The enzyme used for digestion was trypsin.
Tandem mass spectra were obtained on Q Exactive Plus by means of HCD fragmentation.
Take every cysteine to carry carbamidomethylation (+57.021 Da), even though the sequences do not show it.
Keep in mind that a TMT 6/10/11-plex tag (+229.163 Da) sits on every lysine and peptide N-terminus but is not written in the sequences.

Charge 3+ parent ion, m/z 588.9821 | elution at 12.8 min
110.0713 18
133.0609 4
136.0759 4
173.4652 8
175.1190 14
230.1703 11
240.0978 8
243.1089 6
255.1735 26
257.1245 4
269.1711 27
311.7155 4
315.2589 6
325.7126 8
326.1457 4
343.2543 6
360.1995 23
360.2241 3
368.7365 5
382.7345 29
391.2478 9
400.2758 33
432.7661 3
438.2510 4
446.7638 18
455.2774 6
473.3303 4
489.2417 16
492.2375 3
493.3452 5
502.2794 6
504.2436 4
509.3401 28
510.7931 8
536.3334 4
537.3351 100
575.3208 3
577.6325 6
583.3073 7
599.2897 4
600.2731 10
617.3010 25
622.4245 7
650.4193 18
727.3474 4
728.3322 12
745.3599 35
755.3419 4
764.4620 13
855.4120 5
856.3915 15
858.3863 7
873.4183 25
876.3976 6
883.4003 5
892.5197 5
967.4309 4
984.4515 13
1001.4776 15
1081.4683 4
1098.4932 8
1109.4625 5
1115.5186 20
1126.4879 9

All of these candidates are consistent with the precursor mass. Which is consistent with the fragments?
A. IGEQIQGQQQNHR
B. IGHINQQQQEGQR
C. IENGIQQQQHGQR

Candidate B, IGHINQQQQEGQR. Matched b and y ions stand at 3 for A, 19 for B and 3 for C.

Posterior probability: 0.99
Marked peaks:
110.0713  imm H
175.1190  y1
230.1703  cleaved tag
243.1089  int(NQ)
257.1245  int(QQ)
269.1711  b3^2
315.2589  a1
325.7126  b4^2
343.2543  b1
360.1995  y3
382.7345  b5^2
400.2758  b2
438.2510  b6-NH3^2
446.7638  b6^2
489.2417  y4
492.2375  y8-H2O^2
502.2794  b7-NH3^2
509.3401  a3
510.7931  b7^2
537.3351  b3
583.3073  precursor-NH3^3
599.2897  y5-H2O
600.2731  y5-NH3
617.3010  y5
622.4245  a4
650.4193  b4
727.3474  y6-H2O
728.3322  y6-NH3
745.3599  y6
764.4620  b5
855.4120  y7-H2O
856.3915  y7-NH3
873.4183  y7
892.5197  b6
984.4515  y8-NH3
1001.4776  y8
1098.4932  y9-NH3
1115.5186  y9